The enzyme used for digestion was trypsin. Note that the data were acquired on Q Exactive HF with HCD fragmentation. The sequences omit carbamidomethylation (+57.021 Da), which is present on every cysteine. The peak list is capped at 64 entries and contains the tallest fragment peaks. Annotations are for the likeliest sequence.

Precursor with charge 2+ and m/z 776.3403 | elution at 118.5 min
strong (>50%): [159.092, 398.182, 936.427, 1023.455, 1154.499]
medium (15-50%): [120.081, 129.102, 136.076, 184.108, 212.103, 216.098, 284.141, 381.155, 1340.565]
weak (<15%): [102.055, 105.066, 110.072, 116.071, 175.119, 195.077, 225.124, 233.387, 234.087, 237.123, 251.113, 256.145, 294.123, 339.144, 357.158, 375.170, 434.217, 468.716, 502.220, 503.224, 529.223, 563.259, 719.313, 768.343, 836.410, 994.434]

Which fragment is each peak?
175.119 is y(1)+ +R | 434.217 is y(3)+ +MQ | 563.259 is y(4)+ +E | 936.427 is y(7)+ +PFE | 468.716 is y(7)++ | 1023.455 is y(8)+ +S | 1154.499 is y(9)+ +M | 1340.565 is y(10)+ +W | 719.313 is y(11)++ +P | 212.103 is b(2)+ +NP | 398.182 is b(3)+ +W | 529.223 is b(4)+ +M | 503.224 is y(8)-H2O++ | 195.077 is b(2)-NH3+ | 381.155 is b(3)-NH3+ | 184.108 is a(2)+ | 256.145 is internal-PW-CO | 284.141 is internal-PW | 102.055 is E immonium | 120.081 is F immonium | 159.092 is W immonium

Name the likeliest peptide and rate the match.
NPWMSPFEEMQR (99%)

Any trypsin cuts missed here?
None present.

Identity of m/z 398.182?
You are looking at b(3)+ at m/z 398.182, which corresponds to the first 3 residues (NPW), charge 1+.